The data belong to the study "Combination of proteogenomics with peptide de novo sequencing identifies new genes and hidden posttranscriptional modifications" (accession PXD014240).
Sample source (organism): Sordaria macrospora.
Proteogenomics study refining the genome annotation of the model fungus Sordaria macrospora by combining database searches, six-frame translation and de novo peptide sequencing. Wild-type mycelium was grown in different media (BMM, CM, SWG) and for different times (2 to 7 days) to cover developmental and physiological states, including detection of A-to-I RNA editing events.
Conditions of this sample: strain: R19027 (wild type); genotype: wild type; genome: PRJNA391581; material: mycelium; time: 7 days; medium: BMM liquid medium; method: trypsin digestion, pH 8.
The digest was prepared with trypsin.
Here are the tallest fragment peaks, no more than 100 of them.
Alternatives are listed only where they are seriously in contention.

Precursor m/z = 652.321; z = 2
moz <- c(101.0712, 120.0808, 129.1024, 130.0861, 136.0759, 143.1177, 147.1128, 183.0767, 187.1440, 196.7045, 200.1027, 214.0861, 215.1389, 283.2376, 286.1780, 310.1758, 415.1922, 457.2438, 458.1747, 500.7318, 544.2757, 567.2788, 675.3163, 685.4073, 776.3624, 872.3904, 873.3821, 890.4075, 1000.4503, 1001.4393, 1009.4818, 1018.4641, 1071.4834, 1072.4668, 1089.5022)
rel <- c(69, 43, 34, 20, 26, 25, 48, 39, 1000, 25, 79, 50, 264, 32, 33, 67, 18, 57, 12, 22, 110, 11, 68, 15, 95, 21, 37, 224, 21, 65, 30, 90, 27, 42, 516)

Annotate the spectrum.
y1+ +K at 147.1128, y2+ +Y at 310.1758, y3+ +F at 457.2438, y4+ +S at 544.2757, y5+ +M at 675.3163, y6+ +T at 776.3624, y7+ +N at 890.4075, y8+ +Q at 1018.4641, y9+ +A at 1089.5022, b2+ +TI at 215.1389, b3+ +A at 286.1780, y1-H2O+ at 129.1024, y1-NH3+ at 130.0861, y7-H2O+ at 872.3904, y7-NH3+ at 873.3821, y8-H2O+ at 1000.4503, y8-NH3+ at 1001.4393, y8-H2O++ at 500.7318, y9-H2O+ at 1071.4834, y9-NH3+ at 1072.4668, a2+ at 187.1440, AQ internal at 200.1027, AQNT internal at 415.1922, imm. Q at 101.0712, imm. F at 120.0808, imm. Y at 136.0759

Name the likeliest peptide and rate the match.
* TIAQNTMSFYK: secure

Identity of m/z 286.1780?
The signal at m/z 286.1780 is annotated b3+: the first 3 residues (TIA), charge 1+.